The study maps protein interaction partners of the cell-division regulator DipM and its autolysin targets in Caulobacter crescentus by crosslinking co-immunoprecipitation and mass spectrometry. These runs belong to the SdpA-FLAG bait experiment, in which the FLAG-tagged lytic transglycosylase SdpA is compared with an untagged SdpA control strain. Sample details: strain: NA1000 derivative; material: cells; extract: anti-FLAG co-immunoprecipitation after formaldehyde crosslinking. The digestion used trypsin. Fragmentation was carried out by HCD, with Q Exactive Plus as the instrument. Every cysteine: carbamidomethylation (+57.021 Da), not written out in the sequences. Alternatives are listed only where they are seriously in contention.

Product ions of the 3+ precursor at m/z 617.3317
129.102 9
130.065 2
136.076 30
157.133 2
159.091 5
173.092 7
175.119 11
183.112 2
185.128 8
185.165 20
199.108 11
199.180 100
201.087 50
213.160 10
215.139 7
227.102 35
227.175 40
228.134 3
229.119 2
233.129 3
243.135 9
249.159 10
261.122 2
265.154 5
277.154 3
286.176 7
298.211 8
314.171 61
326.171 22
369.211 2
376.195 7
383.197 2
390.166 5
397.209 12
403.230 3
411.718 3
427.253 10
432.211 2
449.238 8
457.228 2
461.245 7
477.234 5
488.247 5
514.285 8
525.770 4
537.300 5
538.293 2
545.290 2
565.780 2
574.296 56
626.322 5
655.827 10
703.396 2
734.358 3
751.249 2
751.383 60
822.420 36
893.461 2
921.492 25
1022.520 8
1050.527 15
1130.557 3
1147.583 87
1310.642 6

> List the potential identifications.
IIAELYPEVAPNHVER
P(correct): 99%

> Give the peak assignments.
136.076 = Y immonium, 157.133 = internal IA-CO, 173.092 = internal AE-CO, 175.119 = y1, 185.128 = internal IA, 199.108 = internal PE-CO, 199.180 = a2, 201.087 = internal AE, 215.139 = internal EL-CO, 227.102 = internal PE, 227.175 = b2, 229.119 = internal EV, 233.129 = internal YP-CO, 243.135 = internal EL, 249.159 = internal LY-CO, 261.122 = internal YP, 277.154 = internal LY, 298.211 = b3, 314.171 = internal IAE, 326.171 = internal PEV, 376.195 = y6 2+, 390.166 = internal YPE, 397.209 = internal PEVA, 403.230 = y3, 411.718 = y7 2+, 427.253 = b4, 461.245 = y8 2+, 477.234 = internal AELY, 525.770 = y9 2+, 565.780 = y10-NH3 2+, 574.296 = y10 2+, 655.827 = y11 2+, 703.396 = b6, 734.358 = y6-NH3, 751.383 = y6, 822.420 = y7, 921.492 = y8, 1050.527 = y9, 1130.557 = y10-NH3, 1147.583 = y10, 1310.642 = y11